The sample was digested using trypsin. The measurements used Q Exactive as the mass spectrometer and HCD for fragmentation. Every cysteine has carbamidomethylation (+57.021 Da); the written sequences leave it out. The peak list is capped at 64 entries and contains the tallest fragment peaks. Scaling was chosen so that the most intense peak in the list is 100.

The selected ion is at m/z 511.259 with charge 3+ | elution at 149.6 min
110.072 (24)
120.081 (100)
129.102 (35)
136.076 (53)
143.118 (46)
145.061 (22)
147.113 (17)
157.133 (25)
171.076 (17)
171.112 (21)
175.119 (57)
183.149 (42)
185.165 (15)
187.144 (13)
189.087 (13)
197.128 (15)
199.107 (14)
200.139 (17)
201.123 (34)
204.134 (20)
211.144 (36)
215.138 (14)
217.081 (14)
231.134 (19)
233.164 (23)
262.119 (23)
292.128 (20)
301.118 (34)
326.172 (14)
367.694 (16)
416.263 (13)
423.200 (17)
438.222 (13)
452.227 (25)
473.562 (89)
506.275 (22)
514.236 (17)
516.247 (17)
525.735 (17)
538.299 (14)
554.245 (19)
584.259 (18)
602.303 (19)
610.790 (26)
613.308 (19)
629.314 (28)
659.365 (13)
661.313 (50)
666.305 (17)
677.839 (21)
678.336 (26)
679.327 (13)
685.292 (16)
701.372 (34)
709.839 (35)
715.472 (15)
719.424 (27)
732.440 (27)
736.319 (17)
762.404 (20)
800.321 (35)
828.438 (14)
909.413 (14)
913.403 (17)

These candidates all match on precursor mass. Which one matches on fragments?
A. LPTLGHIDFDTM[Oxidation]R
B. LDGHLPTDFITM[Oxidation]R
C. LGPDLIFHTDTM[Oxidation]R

Candidate A.

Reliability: 99%
Annotation:
y(1)+: 175.119
y(3)+: 423.200
y(5)+: 685.292
y(6)+: 800.321
y(7)+: 913.403
y(8)++: 525.735
y(9)++: 554.245
y(10)++: 610.790
y(11)++: 661.313
y(12)++: 709.839
y(12)+++: 473.562
b(2)+: 211.144
b(7)+: 732.440
b(12)++: 679.327
y(11)-CH4SO++: 629.314
y(12)-CH4SO++: 677.839
a(2)+: 183.149
int. PTLGH: 506.275
immonium H: 110.072
immonium F: 120.081
y(12)-CH4SO++ isotope: 678.336